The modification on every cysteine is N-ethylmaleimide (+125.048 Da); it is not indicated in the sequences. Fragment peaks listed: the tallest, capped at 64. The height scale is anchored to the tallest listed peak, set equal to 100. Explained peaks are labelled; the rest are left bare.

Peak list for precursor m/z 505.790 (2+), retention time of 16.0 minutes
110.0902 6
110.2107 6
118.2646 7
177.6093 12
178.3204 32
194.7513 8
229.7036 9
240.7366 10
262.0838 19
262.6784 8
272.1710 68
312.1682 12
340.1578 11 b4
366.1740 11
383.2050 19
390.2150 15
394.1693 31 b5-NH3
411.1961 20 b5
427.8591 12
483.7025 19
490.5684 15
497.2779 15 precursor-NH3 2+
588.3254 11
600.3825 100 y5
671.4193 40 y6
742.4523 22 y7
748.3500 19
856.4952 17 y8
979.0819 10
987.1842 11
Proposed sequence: GPNAAPLSRK 90%
Modifications: none; Chemical formula: C43H75N15O13; Calculated monoisotopic mass: 1009.5669 Da; Measured neutral mass: 1009.565 Da; Order not fixed by the main ion series: G1-P2, P6-K10

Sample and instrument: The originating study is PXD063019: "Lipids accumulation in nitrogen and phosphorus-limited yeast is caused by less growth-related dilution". The study's record names Yarrowia lipolytica and Rhodotorula toruloides. Enzymatic digestion was performed using trypsin. Tandem mass spectra were obtained by HCD.